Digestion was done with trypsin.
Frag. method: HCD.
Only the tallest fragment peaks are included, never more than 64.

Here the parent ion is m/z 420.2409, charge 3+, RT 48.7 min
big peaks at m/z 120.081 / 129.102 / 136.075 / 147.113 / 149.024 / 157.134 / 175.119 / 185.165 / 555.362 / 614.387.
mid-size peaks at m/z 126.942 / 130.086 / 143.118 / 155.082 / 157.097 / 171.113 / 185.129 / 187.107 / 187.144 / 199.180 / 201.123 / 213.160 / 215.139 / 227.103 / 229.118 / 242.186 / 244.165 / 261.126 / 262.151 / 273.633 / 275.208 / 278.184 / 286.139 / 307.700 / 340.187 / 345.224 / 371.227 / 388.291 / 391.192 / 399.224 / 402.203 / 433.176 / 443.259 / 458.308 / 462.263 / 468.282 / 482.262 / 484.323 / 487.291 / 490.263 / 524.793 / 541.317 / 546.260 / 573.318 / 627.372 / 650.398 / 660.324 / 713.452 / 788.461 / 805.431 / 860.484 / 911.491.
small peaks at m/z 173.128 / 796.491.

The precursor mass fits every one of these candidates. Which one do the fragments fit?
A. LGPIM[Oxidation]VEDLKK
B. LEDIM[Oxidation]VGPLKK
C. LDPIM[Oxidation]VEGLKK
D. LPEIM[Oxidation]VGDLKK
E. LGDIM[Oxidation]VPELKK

LGDIM[Oxidation]VPELKK, listed as E.

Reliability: 0.99
Labelled peaks: y1-H2O = 129.10, y1-NH3 = 130.09, a2 = 143.12, y1 = 147.11, b2 = 171.11, y2 = 275.21, b3 = 286.14, y5++ = 307.70, internal PEL = 340.19, a4 = 371.23, y3 = 388.29, b4 = 399.22, internal GDIM[Oxidation] = 433.18, internal PELK = 468.28, b5-CH4SO = 482.26, y8++ = 487.29, y10-CH4SO++ = 541.32, b5 = 546.26, y10++ = 573.32, y5 = 614.39, y6 = 713.45, y7-CH4SO = 796.49, y7 = 860.48